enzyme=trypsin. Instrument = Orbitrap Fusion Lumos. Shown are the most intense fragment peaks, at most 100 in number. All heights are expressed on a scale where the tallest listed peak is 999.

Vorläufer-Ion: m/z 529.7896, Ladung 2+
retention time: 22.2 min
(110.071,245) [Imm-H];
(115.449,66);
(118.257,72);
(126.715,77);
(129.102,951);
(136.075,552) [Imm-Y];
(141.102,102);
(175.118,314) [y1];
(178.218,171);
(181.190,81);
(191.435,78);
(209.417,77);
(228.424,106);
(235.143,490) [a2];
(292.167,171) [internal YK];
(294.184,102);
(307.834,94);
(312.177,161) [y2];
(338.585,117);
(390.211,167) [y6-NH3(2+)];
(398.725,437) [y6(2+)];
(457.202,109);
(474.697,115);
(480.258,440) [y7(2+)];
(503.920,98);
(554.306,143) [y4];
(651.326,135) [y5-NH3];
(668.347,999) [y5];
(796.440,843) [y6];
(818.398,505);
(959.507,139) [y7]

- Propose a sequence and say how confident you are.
  VYKNELHR
Chance of being right: 99%
Could also be: n/a

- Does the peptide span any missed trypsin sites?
  1: after K3.

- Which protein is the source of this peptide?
  Mitofusin-2 (MFN2, O95140), residues 461 to 468.

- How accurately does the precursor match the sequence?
  Calculated m/z: 529.7907; error: -2.1 ppm.

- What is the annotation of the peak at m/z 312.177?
  The peak at m/z 312.177 comes from y2, that is, the last 2 residues (HR), charge 1+.